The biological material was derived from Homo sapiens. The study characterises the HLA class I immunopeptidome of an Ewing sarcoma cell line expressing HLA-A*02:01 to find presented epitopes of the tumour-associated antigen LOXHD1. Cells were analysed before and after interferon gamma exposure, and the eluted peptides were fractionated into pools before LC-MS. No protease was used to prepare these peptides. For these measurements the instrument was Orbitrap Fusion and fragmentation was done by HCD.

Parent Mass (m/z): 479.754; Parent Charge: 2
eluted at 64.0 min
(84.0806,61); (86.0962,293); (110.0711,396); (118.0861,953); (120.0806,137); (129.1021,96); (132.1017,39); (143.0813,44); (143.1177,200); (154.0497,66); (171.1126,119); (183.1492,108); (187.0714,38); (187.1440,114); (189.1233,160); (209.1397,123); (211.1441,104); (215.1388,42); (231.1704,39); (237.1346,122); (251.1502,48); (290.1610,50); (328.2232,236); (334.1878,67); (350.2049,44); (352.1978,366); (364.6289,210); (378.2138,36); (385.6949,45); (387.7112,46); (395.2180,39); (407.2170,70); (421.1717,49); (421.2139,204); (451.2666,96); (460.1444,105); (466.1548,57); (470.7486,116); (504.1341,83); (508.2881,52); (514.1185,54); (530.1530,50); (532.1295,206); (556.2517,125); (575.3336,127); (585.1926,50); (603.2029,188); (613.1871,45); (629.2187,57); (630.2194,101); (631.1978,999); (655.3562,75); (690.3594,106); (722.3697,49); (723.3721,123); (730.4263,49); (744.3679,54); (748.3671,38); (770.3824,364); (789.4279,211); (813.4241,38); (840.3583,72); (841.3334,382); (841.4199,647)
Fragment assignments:
m/z 86.0962: immonium L/I
m/z 110.0711: immonium H
m/z 118.0861: y1
m/z 120.0806: immonium F
m/z 171.1126: y2-18
m/z 187.0714: internal DA
m/z 187.1440: a2
m/z 189.1233: y2
m/z 209.1397: internal HV-28
m/z 215.1388: b2
m/z 237.1346: internal HV
m/z 251.1502: internal IH
m/z 334.1878: b3-18
m/z 352.1978: b3
m/z 385.6949: b7^2
m/z 421.2139: b8^2
m/z 451.2666: b4
m/z 470.7486: precursor-18^2
m/z 508.2881: b5
m/z 655.3562: b6
m/z 744.3679: y7
m/z 770.3824: b7
m/z 813.4241: a8
m/z 841.4199: b8
Best candidate: TIHVGFDAV (confidence 0.99)
Mods: none
Chemical formula: C44H67N11O13
Matched intensity: 49%
Cleavages seen: 7 of 8
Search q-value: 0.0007
Observed mass: 957.493 Da
Order not fixed by the main ion series: T1-I2